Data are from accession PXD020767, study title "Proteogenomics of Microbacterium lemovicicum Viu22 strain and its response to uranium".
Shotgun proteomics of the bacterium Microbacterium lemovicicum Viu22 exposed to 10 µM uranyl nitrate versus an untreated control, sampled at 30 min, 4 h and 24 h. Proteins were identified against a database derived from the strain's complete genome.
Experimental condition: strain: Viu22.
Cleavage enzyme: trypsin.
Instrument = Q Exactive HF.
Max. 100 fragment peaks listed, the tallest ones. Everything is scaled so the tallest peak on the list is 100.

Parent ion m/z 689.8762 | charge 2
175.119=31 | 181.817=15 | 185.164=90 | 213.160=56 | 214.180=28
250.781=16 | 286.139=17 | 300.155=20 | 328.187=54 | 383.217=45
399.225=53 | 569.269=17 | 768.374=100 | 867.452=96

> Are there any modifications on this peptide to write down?
The answer is no.

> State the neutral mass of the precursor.
1377.738 Da, from (m/z − 1.00728) × 2.

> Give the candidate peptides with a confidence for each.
{"LVDAIVAQADAHR": "confident"}

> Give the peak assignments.
175.12 y1; 185.16 a2; 213.16 b2; 286.14 int(VDA); 300.16 int(DAI); 328.19 b3; 383.22 y3; 399.23 b4; 768.37 y7; 867.45 y8

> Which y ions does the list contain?
y1, y3, y7 and y8.